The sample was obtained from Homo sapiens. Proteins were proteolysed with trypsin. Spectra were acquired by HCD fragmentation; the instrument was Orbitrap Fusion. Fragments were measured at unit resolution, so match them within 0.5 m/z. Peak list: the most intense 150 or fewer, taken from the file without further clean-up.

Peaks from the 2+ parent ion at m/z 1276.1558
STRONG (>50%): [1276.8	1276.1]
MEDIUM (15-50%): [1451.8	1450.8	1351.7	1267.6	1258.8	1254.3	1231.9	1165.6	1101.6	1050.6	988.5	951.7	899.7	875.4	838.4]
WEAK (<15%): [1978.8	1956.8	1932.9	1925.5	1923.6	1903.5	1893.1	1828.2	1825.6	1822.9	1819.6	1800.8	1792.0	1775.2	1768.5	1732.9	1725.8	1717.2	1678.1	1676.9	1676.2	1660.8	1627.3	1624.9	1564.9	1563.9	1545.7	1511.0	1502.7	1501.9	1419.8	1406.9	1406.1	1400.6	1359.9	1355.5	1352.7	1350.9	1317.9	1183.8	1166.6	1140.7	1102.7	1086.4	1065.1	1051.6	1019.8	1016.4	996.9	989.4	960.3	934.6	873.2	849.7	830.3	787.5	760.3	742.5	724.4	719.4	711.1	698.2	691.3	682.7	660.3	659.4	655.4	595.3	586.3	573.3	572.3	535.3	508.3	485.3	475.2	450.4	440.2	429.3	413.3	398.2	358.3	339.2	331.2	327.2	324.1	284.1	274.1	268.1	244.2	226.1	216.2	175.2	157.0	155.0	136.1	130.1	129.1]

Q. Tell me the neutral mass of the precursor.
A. From (m/z − 1.00728) × 2 we get 2550.297 Da.

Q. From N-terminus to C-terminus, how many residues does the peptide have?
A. A total of 23 residues.

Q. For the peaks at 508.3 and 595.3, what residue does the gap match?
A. For a gap of 87.0, the match is serine (S), with residue mass 87.0.

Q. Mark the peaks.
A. 175.2 is y1 +R | 508.3 is y4 +GLY | 595.3 is y5 +S | 724.4 is y6 +E | 838.4 is y7 +N | 951.7 is y8 +I | 1050.6 is y9 +V | 1165.6 is y10 +D | 1351.7 is y11 +W | 1450.8 is y12 +V | 1563.9 is y13 +I | 1676.9 is y14 +I | 1792.0 is y15 +D | 1893.1 is y16 +T | 1140.7 is y20 2+ | 659.4 is b7 | 760.3 is b8 +T | 875.4 is b9 +D | 988.5 is b10 +I | 1101.6 is b11 +I | 1956.8 is b18 | 1545.7 is y13-H2O | 398.2 is b5-H2O | 244.2 is a3 | 742.5 is b8-H2O or b14-H2O 2+ | 1267.6 is p-H2O 2+ | 136.1 is immonium Y | 989.4 is b10 isotope | 1051.6 is y9 isotope | 1102.7 is b11 isotope | 1166.6 is y10 isotope | 1352.7 is y11 isotope | 1451.8 is y12 isotope | 1564.9 is y13 isotope

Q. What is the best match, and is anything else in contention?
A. LASGSKDTDIIVWDVINESGLYR
Assignment confidence: 0.99

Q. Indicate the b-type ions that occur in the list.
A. b7, b8, b9, b10, b11 and b18.

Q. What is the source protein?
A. WD repeat-containing protein 3 (WDR3, Q9UNX4), residues 122 to 144.

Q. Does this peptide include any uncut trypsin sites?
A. Yes: after K6 (1 in all).

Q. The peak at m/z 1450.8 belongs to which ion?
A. mz=1450.8; ion=y12; description=the last 12 residues (VWDVINESGLYR), charge 1+